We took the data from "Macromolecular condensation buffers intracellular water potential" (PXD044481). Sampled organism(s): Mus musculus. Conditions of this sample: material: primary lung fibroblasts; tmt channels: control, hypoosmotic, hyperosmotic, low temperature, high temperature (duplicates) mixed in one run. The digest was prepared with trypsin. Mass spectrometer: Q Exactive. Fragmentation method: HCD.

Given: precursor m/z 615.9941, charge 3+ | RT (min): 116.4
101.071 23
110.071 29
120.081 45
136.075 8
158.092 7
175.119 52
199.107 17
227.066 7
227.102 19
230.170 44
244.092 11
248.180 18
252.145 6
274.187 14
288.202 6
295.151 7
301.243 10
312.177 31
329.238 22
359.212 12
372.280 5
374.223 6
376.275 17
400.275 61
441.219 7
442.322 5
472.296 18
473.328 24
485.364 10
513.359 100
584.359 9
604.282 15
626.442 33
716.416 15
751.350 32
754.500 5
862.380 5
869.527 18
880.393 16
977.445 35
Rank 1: (+229.16)-VALLQDPEFYEHR
Assignment confidence: very strong, 99%
Mods: a TMT 6/10/11-plex tag on the N-terminus | Molecular formula: C82[13C]4H129N20[15N]O24 | Theoretical neutral mass: 1844.9624 Da | Precursor error: -1.0 ppm | Matched intensity: 81% | Bonds covered: 12 of 12 | Order not shown by the fragments: none
Ions assigned: imm. Q at 101.071, imm. H at 110.071, imm. F at 120.081, imm. Y at 136.075, y1-NH3 at 158.092, y1 at 175.119, internal-PE-CO at 199.107, internal-PE at 227.102, intact tag at 230.170, internal-QD at 244.092, y2-NH3 at 295.151, a1 at 301.243, y2 at 312.177, b1 at 329.238, a2 at 372.280, b2 at 400.275, y3 at 441.219, a3 at 485.364, b3 at 513.359, y4 at 604.282, b4 at 626.442, y5 at 751.350, b5 at 754.500, y6-H2O at 862.380, b6 at 869.527, y6 at 880.393, y7 at 977.445